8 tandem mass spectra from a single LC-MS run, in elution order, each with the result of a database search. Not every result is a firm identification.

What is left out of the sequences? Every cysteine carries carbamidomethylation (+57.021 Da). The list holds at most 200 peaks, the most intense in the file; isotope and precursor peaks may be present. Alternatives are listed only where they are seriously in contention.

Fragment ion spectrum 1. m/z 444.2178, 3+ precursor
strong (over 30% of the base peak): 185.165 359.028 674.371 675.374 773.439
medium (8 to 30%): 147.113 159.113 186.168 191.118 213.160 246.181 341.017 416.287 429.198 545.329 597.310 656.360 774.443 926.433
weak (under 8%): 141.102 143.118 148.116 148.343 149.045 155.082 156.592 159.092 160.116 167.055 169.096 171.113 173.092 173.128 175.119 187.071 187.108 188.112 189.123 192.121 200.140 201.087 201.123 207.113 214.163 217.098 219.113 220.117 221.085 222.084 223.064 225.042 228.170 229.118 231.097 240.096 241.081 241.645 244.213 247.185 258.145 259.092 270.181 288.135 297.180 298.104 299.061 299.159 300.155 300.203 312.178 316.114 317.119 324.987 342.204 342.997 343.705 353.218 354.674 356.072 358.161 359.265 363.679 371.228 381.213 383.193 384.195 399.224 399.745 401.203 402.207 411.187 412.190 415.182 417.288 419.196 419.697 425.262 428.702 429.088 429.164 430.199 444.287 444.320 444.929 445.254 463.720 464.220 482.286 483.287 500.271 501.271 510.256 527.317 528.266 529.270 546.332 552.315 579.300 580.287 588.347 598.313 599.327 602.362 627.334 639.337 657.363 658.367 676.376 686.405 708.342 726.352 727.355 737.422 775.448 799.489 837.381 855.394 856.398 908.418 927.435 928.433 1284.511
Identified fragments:
  191.118 a2
  926.433 y8
  597.310 y5
  726.352 y6
  175.119 y1
  855.394 y7
  482.286 y4
  927.435 y8 M+1
  219.113 b2
  312.178 y2
  727.355 y6 M+1
  419.196 y7-H2O++
  856.398 y7 M+1
  598.313 y5 M+1
  192.121 a2 M+1
  463.720 y8++
  288.135 b3-H2O
  299.159 y5++
  354.674 y6-H2O++
  708.342 y6-H2O
  419.697 y7-H2O++ M+1
  241.645 y4++
  464.220 y8++ M+1
  483.287 y4 M+1
  425.262 y3
  363.679 y6++
  928.433 y8 M+2
  908.418 y8-H2O
  837.381 y7-H2O
  156.592 y2++
  580.287 y5-NH3
  220.117 b2 M+1
Peptide call: AFSVAEEN[+0.9840]GIHR - fairly high, 90%
PTMs: deamidation on N8
Monoisotopic mass: 1329.6313 Da
Backbone bonds with an ion: 9 of 11
Residues whose order the peaks leave open: A1-F2, S3-V4

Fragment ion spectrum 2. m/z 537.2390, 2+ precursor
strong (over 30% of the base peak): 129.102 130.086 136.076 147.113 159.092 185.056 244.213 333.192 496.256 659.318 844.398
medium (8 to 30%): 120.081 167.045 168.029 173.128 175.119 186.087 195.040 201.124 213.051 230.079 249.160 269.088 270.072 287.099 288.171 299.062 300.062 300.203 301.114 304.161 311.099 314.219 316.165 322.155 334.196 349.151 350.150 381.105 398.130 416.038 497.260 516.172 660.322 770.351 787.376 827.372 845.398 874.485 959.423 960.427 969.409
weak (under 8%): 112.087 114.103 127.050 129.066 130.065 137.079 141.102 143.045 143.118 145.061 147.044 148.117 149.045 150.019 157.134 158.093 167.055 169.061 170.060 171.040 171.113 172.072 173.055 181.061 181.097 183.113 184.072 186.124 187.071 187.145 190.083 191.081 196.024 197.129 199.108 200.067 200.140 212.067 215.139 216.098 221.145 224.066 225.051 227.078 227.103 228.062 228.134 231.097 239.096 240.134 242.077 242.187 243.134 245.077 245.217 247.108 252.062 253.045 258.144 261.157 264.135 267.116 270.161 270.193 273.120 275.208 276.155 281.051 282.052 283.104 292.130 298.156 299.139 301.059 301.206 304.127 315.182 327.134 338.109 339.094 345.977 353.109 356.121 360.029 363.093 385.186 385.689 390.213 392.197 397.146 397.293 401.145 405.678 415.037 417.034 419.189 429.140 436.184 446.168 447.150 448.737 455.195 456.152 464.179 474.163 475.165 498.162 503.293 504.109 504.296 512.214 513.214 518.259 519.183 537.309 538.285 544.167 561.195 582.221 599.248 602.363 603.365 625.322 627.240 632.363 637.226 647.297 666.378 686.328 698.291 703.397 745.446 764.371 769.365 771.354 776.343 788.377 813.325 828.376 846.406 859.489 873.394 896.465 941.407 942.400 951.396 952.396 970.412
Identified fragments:
  333.192 y2
  147.113 y1
  844.398 y6
  136.076 immonium Y
  659.318 y4
  129.102 y1-H2O
  496.256 y3
  130.086 y1-NH3
  159.092 immonium W
  845.398 y6 M+1
  959.423 y7
  770.351 y5-NH3
  660.322 y4 M+1
  270.072 b3-NH3
  186.087 internal GQ
  960.427 y7 M+1
  316.165 y2-NH3
  787.376 y5
  287.099 b3
  334.196 y2 M+1
  350.150 internal YW
  497.260 y3 M+1
  349.151 internal GQY
  269.088 b3-H2O
  301.114 internal N[+0.9840]GQ
  213.051 b2-NH3
  230.079 b2
  398.130 b4-NH3
  322.155 internal YW-CO
  827.372 y6-NH3
  327.134 internal YY
  212.067 b2-H2O
  464.179 internal N[+0.9840]GQY
  771.354 y5-NH3 M+1
  315.182 y2-H2O
  173.055 internal N[+0.9840]G
  299.139 internal YY-CO
  292.130 internal QY
  137.079 immonium Y M+1
  942.400 y7-NH3
  455.195 internal QYY
  788.377 y5 M+1
  145.061 internal N[+0.9840]G-CO
  561.195 b5-NH3
  158.093 internal GQ-CO
  397.146 b4-H2O
  828.376 y6-NH3 M+1
  512.214 internal GQYY
  148.117 y1 M+1
  513.214 internal YYW
  846.406 y6 M+2
  264.135 internal QY-CO
Peptide call: NN[+0.9840]GQYYWK - high, 98%
PTMs: deamidation on N2
Monoisotopic mass: 1072.4614 Da
Backbone bonds with an ion: 7 of 7
Residues whose order the peaks leave open: none

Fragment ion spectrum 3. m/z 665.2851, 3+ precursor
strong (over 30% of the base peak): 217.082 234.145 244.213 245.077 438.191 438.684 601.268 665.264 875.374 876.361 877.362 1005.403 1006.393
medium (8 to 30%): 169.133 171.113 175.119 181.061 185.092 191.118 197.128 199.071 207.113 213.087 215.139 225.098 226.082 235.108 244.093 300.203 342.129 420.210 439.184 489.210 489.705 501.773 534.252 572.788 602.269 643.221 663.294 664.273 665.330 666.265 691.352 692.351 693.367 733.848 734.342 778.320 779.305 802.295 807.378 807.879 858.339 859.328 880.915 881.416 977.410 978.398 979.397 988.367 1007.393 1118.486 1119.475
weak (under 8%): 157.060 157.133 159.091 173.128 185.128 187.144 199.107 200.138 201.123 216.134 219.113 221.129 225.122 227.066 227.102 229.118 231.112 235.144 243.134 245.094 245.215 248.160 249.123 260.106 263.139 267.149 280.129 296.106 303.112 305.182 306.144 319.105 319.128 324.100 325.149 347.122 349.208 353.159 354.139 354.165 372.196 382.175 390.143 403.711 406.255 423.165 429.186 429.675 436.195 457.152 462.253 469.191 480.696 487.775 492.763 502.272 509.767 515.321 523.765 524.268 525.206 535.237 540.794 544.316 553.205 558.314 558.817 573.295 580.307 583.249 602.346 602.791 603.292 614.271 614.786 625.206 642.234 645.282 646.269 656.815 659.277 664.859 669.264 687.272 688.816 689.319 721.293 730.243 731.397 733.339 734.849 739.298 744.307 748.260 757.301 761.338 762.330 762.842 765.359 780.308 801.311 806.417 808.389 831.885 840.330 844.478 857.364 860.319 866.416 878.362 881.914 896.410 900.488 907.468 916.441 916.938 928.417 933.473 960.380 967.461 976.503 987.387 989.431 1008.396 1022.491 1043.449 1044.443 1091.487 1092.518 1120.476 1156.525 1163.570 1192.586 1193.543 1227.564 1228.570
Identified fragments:
  875.374 y8
  1006.393 b9
  217.082 a2
  245.077 b2
  234.145 y2
  438.191 y8++
  978.398 a9
  1007.393 b9 M+1
  779.305 b14-NH3++
  859.328 b8
  778.320 y7
  420.210 y4
  663.294 y6
  979.397 a9 M+1
  1119.475 b10
  342.129 internal PDE
  534.252 y5
  802.295 b7
  687.272 b6
  227.066 b2-H2O
  216.134 y2-H2O
  642.234 internal PDENGE
  1008.396 b9 M+2
  354.139 internal THN[+0.9840]
  857.364 y8-H2O
  1120.476 b10 M+1
  669.264 b6-H2O
  645.282 y6-H2O
  306.144 internal FGT
  646.269 y6-NH3
  429.186 y8-H2O++
  429.675 y8-NH3++
  659.277 prec-H2O+++
Peptide call: DEFGTHN[+0.9840]GFIPDENGESK - fairly high, 95%
PTMs: deamidation on N7
Monoisotopic mass: 1992.8337 Da
Backbone bonds with an ion: 11 of 17
Residues whose order the peaks leave open: D1-E2, F3-H6, G15-E16, S17-K18

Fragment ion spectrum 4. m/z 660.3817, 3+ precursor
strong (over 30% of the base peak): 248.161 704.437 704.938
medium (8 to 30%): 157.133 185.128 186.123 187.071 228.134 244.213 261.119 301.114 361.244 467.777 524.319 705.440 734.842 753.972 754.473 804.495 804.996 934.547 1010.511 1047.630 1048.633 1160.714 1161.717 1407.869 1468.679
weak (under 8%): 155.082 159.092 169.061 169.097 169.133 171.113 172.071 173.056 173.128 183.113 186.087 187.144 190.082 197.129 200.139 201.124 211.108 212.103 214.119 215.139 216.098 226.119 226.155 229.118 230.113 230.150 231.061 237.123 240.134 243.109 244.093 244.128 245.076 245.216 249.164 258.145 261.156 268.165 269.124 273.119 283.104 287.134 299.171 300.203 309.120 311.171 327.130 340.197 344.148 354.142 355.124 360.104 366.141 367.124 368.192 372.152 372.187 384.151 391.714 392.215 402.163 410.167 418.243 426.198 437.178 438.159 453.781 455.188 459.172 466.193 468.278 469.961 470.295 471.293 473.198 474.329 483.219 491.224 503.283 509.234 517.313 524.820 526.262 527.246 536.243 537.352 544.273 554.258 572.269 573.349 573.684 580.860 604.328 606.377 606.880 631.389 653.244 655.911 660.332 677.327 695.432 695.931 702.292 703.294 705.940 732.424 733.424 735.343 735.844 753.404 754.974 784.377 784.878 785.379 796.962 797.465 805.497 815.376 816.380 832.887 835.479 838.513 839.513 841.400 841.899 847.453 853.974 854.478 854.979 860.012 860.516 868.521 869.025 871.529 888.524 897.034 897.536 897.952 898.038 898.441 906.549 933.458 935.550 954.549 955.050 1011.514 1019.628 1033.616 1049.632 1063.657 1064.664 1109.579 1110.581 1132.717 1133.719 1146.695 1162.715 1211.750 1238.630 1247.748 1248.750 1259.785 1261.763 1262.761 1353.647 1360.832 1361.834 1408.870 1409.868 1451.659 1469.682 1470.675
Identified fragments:
  704.437 y13++
  704.938 y13++ M+1
  248.161 y2
  804.495 y15++
  705.440 y13++ M+2
  804.996 y15++ M+1
  753.972 y14++
  754.473 y14++ M+1
  301.114 internal N[+0.9840]GQ
  1407.869 y13
  361.244 y3
  187.071 b2
  1408.870 y13 M+1
  805.497 y15++ M+2
  230.150 y2-H2O
  372.152 b4
  754.974 y14++ M+2
  455.188 b5-H2O
  897.034 y17++
  554.258 b6-H2O
  897.536 y17++ M+1
  606.377 y11++
  695.931 y13-NH3++
  244.093 b3
  860.012 y16-NH3++
  868.521 y16++
  544.273 a6
  474.329 y4
  269.124 internal GQT-H2O
  355.124 b4-NH3
  655.911 y12++
  287.134 internal GQT
  869.025 y16++ M+1
  402.163 internal N[+0.9840]GQT
  1409.868 y13 M+2
  606.880 y11++ M+1
  888.524 y17-NH3++
  249.164 y2 M+1
  572.269 b6
  898.038 y17++ M+2
  354.142 b4-H2O
  695.432 y13-H2O++
  860.516 y16-NH3++ M+1
  1211.750 y11
  169.061 b2-H2O
  705.940 y13++ M+3
  871.529 y8
  473.198 b5
  268.165 internal PVA
  753.404 b15++
  216.098 a3
  955.050 y18++ M+1
  537.352 internal PVAIR
  954.549 y18++
Peptide call: AN[+0.9840]GQTVPVAIRPSNVIITK - high, 98%
PTMs: deamidation on N2
Monoisotopic mass: 1978.1211 Da
Backbone bonds with an ion: 12 of 18
Residues whose order the peaks leave open: A9-R11, P12-V15, T18-K19

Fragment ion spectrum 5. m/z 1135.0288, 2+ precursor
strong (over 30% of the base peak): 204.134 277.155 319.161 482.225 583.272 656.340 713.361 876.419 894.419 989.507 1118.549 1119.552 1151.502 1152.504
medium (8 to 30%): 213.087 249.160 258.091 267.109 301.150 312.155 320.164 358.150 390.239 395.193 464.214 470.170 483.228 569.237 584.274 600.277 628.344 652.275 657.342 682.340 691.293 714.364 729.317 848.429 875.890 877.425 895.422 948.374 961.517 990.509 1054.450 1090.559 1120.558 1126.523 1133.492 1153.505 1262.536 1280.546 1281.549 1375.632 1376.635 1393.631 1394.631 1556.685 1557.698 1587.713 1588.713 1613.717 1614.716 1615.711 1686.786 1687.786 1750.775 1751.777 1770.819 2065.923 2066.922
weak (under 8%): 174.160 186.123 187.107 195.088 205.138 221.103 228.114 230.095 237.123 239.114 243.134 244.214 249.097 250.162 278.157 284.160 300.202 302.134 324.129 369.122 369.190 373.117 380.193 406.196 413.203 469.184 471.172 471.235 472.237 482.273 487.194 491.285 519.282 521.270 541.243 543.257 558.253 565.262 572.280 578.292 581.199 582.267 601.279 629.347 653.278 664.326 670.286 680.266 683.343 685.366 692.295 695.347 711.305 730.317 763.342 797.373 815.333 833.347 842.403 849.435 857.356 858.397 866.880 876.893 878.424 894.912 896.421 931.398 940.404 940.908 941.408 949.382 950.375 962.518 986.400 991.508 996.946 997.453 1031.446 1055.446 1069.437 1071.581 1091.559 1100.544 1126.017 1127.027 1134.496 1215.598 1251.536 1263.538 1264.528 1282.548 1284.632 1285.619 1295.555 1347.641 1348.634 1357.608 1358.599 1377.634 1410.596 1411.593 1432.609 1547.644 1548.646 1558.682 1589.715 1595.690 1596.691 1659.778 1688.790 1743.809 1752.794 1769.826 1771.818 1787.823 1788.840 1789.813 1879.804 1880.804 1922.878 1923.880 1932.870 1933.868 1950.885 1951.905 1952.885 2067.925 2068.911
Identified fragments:
  1118.549 b9
  204.134 y2
  319.161 y3
  1151.502 y10
  1119.552 b9 M+1
  876.419 b7
  583.272 y5
  1152.504 y10 M+1
  894.419 y8
  482.225 y4
  989.507 b8
  277.155 b2
  713.361 b6
  656.340 b5
  1613.717 y14
  1375.632 b11
  249.160 a2
  1614.716 y14 M+1
  990.509 b8 M+1
  1587.713 b13
  628.344 a5
  682.340 y6
  895.422 y8 M+1
  1376.635 b11 M+1
  877.425 b7 M+1
  1588.713 b13 M+1
  848.429 a7
  258.091 internal PC
  470.170 internal PCPD
  2066.922 b17 M+1
  1280.546 y11
  1393.631 y12
  1687.786 b14 M+1
  1686.786 b14
  1153.505 y10 M+2
  875.890 y15++
  1120.558 b9 M+2
  1262.536 y11-H2O
  691.293 internal PDVTYN[+0.9840]
  2065.923 b17
  1750.775 y15
  1281.549 y11 M+1
  584.274 y5 M+1
  569.237 internal PCPDV
  267.109 internal EH
  1751.777 y15 M+1
  1394.631 y12 M+1
  320.164 y3 M+1
  1615.711 y14 M+2
  1126.523 prec-H2O++ M+1
  301.150 y3-H2O
  483.228 y4 M+1
  714.364 b6 M+1
  1556.685 y13
  657.342 b5 M+1
  1090.559 a9
  312.155 internal PDV
  1557.698 y13 M+1
  1770.819 b15-H2O M+1
  1054.450 y9
  358.150 internal HGY
  390.239 b3
  464.214 y4-H2O
  213.087 internal PD
  961.517 a8
  2067.925 b17 M+2
  629.347 a5 M+1
  1950.885 b16
  186.123 y2-H2O
  519.282 b4
  565.262 y5-H2O
  380.193 internal IEH
  1951.905 b16 M+1
  1263.538 y11-H2O M+1
  683.343 y6 M+1
  471.235 internal HGYL
  1126.017 prec-H2O++
  243.134 internal IE
  324.129 internal EHG
  195.088 internal HG
  1787.823 b15
  1377.634 b11 M+2
  685.366 a6
  670.286 internal PCPDVT
  1769.826 b15-H2O
  849.435 a7 M+1
  1788.840 b15 M+1
  1589.715 b13 M+2
  1347.641 a11
  413.203 internal PDVT
  487.194 internal EHGY
  1688.790 b14 M+2
  1127.027 prec-H2O++ M+2
  797.373 y7
  1100.544 b9-H2O
  997.453 y17++ M+1
  205.138 y2 M+1
  1091.559 a9 M+1
  1752.794 y15 M+2
  962.518 a8 M+1
  996.946 y17++
  249.097 internal EH-H2O
  1348.634 a11 M+1
  940.908 y16++ M+1
  664.326 y6-H2O
  1933.868 b16-H2O M+1
  278.157 b2 M+1
  1595.690 y14-H2O
  940.404 y16++
  991.508 b8 M+2
  230.095 internal PC-CO
  878.424 b7 M+2
  187.107 y2-NH3
  866.880 y15-H2O++
  406.196 internal YLE
  1879.804 y16
  1596.691 y14-H2O M+1
  1055.446 y9 M+1
  1932.870 b16-H2O
  1215.598 b10
  471.172 internal PCPD M+1
  896.421 y8 M+2
  491.285 a4
  250.162 a2 M+1
  373.117 internal CPD
  1880.804 y16 M+1
  692.295 internal PDVTYN[+0.9840] M+1
  1282.548 y11 M+2
  472.237 internal HGYL M+1
  2068.911 b17 M+3
  695.347 b6-H2O
  302.134 y3-NH3
  931.398 y16-H2O++
  941.408 y16++ M+2
  239.114 internal EH-CO
  1771.818 b15-H2O M+2
Peptide call: YLIEHGYLEPCPDVTYN[+0.9840]GK - high, 99%
PTMs: deamidation on N17
Monoisotopic mass: 2268.0409 Da
Backbone bonds with an ion: 16 of 18
Residues whose order the peaks leave open: Y1-L2, G18-K19

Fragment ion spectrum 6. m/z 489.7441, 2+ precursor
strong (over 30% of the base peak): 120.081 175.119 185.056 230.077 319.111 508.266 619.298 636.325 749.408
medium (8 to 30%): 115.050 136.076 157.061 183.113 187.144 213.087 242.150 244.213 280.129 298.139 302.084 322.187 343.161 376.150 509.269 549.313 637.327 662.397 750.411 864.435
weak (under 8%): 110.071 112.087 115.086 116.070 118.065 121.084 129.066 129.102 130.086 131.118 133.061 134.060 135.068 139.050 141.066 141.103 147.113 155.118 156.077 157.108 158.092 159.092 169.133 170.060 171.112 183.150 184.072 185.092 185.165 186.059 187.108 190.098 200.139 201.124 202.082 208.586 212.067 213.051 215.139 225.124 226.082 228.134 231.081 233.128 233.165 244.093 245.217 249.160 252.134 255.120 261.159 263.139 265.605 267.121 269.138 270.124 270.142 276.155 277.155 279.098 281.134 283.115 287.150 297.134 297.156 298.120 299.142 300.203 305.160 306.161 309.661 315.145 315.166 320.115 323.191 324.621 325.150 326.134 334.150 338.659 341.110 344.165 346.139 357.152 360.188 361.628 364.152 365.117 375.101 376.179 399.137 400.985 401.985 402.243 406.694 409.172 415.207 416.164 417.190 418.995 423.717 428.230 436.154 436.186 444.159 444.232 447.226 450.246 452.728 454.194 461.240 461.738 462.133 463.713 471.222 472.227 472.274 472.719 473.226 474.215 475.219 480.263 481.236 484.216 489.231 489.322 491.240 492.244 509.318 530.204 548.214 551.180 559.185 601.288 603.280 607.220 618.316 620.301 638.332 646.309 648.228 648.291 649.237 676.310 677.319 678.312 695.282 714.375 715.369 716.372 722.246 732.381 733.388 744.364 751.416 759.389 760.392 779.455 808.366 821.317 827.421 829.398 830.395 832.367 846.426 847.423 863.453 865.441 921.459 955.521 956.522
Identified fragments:
  230.077 b2
  508.266 y3
  636.325 y4
  749.408 y5
  175.119 y1
  120.081 immonium F
  619.298 y4-NH3
  322.187 y2
  343.161 b3
  509.269 y3 M+1
  750.411 y5 M+1
  637.327 y4 M+1
  864.435 y6
  242.150 internal LQ
  202.082 a2
  618.316 y4-H2O
  620.301 y4-NH3 M+1
  212.067 b2-H2O
  305.160 y2-NH3
  325.150 b3-H2O
  158.092 y1-NH3
  231.081 b2 M+1
  865.441 y6 M+1
  732.381 y5-NH3
  315.166 a3
  287.150 internal QW-CO
  323.191 y2 M+1
  454.194 b4-NH3
  159.092 immonium W
  121.084 immonium F M+1
  638.332 y4 M+2
  315.145 internal QW
  213.051 b2-NH3
  157.108 y1-H2O
  112.087 immonium R-NH3
  344.165 b3 M+1
  428.230 internal LQW
  471.222 b4
  733.388 y5-NH3 M+1
  751.416 y5 M+2
  326.134 b3-NH3
Peptide call: NN[+0.9840]LQWFR - medium, 80%; else N[+0.9840]NLQWFR - very low, 20%

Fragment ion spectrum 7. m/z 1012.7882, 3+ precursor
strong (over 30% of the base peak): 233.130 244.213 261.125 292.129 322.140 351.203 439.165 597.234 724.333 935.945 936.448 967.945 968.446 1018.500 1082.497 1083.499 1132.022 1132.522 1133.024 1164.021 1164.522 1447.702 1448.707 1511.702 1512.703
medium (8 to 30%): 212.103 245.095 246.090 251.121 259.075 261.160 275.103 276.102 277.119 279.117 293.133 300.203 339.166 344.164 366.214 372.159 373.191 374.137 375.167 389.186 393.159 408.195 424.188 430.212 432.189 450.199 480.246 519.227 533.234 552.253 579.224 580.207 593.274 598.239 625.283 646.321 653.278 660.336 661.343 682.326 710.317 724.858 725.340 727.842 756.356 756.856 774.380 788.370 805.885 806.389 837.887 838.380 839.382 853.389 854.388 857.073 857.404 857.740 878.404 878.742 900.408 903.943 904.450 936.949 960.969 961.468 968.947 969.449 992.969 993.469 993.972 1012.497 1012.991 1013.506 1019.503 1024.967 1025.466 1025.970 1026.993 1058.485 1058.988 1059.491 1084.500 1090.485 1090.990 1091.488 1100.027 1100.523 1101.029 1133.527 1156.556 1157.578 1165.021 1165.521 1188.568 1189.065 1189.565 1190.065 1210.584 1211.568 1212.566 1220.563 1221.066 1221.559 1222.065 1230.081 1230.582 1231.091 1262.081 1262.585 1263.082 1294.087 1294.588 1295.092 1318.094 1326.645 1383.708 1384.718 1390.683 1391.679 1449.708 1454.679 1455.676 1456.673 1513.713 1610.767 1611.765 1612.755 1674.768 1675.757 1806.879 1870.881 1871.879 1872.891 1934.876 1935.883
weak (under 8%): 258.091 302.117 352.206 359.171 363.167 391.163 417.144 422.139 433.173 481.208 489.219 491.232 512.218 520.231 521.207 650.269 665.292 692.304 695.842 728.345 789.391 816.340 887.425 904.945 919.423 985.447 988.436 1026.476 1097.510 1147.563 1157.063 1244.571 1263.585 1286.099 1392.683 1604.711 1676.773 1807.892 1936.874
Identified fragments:
  968.446 y16++ M+1
  967.945 y16++
  597.234 b5
  351.203 y3
  1164.522 y19++ M+1
  1511.702 y13
  439.165 internal YQM[+15.9949]
  322.140 b3
  1164.021 y19++
  1512.703 y13 M+1
  968.947 y16++ M+2
  450.199 b4
  1025.466 y17++ M+1
  1090.990 y18++ M+1
  1165.021 y19++ M+2
  408.195 internal M[+15.9949]IF
  579.224 b5-H2O
  1262.081 y21-CH4SO++
  1262.585 y21-CH4SO++ M+1
  756.356 y13++
  1024.967 y17++
  1221.066 y20++ M+1
  393.159 internal FMN
  1211.568 y20-H2O++
  375.167 internal NPY
  1263.082 y21-CH4SO++ M+2
  646.321 b6-CH4SO
  1025.970 y17++ M+2
  1454.679 y12
  1294.588 y21++ M+1
  480.246 y4
  1294.087 y21++
  710.317 b6
  1090.485 y18++
  1455.676 y12 M+1
  1935.883 y16 M+1
  1674.768 y14
  1220.563 y20++
  969.449 y16++ M+3
  837.887 y14++
  756.856 y13++ M+1
  424.188 internal PYY
  533.234 b5-CH4SO
  1513.713 y13 M+2
  1934.876 y16
  1091.488 y18++ M+2
  598.239 b5 M+1
  1295.092 y21++ M+2
  727.842 y12++
  1221.559 y20++ M+2
  1165.521 y19++ M+3
  1456.673 y12 M+2
  593.274 y5-H2O
  1675.757 y14 M+1
  432.189 b4-H2O
  580.207 b5-NH3
  682.326 a6
  389.186 internal QM[+15.9949]I
  1222.065 y20++ M+3
  552.253 internal YQM[+15.9949]I
  359.171 internal PFN
  1936.874 y16 M+2
  363.167 internal AYQ
  1263.585 y21-CH4SO++ M+3
  988.436 b8
  1026.476 y17++ M+3
  728.345 y12++ M+1
  692.304 b6-H2O
  433.173 b4-NH3
  352.206 y3 M+1
  919.423 y15++
  481.208 internal PYYG
  1676.773 y14 M+2
Peptide call: SAYQM[+15.9949]IFMNPYYGPM[+31.9898]KPFNPMEFGK - medium, 65%; else SAYQM[+15.9949]IFMNPYYGPMKPFNPM[+31.9898]EFGK - very low, 20%

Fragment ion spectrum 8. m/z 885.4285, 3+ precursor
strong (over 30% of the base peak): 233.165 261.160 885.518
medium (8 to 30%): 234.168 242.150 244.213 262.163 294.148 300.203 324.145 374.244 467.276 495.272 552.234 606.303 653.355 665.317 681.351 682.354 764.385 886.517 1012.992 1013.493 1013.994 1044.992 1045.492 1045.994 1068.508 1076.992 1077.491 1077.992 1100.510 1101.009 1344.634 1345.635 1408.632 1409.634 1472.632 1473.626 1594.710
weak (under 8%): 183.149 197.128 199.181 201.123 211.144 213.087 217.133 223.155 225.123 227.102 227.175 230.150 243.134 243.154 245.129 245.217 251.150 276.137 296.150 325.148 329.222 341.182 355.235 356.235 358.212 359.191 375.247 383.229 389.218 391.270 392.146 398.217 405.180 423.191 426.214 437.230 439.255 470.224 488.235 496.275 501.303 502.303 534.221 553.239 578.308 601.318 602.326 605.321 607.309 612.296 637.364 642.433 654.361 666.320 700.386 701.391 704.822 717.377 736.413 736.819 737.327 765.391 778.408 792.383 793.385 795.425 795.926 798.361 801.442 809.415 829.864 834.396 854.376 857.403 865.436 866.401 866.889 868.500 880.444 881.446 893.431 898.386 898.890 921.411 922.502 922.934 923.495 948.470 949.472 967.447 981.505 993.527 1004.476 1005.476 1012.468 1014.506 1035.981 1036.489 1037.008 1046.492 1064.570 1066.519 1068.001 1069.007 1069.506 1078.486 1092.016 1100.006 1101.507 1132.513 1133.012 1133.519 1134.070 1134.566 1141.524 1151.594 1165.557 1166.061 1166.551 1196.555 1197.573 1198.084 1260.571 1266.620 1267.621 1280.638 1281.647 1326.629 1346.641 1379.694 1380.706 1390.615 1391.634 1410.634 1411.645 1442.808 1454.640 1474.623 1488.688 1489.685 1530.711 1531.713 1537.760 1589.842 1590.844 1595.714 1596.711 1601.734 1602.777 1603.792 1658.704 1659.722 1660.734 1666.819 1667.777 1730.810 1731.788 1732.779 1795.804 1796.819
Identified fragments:
  261.160 b2
  233.165 a2
  681.351 internal PFLHW
  1408.632 y12-CH4SO
  1045.492 y17-CH4SO++ M+1
  1044.992 y17-CH4SO++
  1409.634 y12-CH4SO M+1
  495.272 internal PFLH
  1472.632 y12
  665.317 y5
  294.148 y2
  1077.491 y17++ M+1
  374.244 b3
  262.163 b2 M+1
  1076.992 y17++
  552.234 y4
  234.168 a2 M+1
  1045.994 y17-CH4SO++ M+2
  682.354 internal PFLHW M+1
  1473.626 y12 M+1
  764.385 y6
  1077.992 y17++ M+2
  1594.710 y13-CH4SO
  358.212 internal PFL
  1132.513 y18-NH3++
  1410.634 y12-CH4SO M+2
  601.318 y5-CH4SO
  865.436 y7
  423.191 y3
  488.235 y4-CH4SO
  230.150 y2-CH4SO
  405.180 y3-H2O
  1595.714 y13-CH4SO M+1
  496.275 internal PFLH M+1
  1133.012 y18-NH3++ M+1
  1046.492 y17-CH4SO++ M+3
  666.320 y5 M+1
  355.235 internal LIQ
  1658.704 y13
  1474.623 y12 M+2
  1196.555 y10-CH4SO
  1133.519 y18-NH3++ M+2
  437.230 internal LHW
  375.247 b3 M+1
  534.221 y4-H2O
  398.217 internal FLH
  276.137 y2-H2O
  1596.711 y13-CH4SO M+2
  704.822 y12-CH4SO++
  700.386 y6-CH4SO
  898.386 y14++
  736.819 y12++
  765.391 y6 M+1
  359.191 y3-CH4SO
  898.890 y14++ M+1
  1078.486 y17++ M+3
  602.326 y5-CH4SO M+1
  737.327 y12++ M+1
  701.391 y6-CH4SO M+1
  553.239 y4 M+1
  829.864 y13++
  1411.645 y12-CH4SO M+3
  356.235 internal LIQ M+1
  778.408 internal PFLHWP
Peptide call: FLIQPFLHWPDTM[+31.9898]MTVIEEM[+15.9949]K - low, 50%; else FLIQPFLHWPDTMM[+31.9898]TVIEEM[+15.9949]K - low, 40%

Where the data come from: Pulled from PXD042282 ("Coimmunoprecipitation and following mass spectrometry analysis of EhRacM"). The sample was obtained from Entamoeba histolytica HM-1:IMSS. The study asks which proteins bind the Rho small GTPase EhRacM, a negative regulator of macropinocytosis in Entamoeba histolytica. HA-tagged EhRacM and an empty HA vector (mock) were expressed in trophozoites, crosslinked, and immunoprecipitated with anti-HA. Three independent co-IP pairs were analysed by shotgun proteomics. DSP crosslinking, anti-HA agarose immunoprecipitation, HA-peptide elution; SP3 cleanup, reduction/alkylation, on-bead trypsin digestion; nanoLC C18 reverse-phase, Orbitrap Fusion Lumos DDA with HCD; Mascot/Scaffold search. Conditions of this sample: strain: HM-1:IMSS; material: trophozoites; genotype: empty vector (pEhEx-HA mock); treatment: DSP crosslinking; medium: BIS medium; extract: anti-HA co-immunoprecipitation eluate. Digestion enzyme: trypsin. Acquired on Orbitrap Fusion Lumos.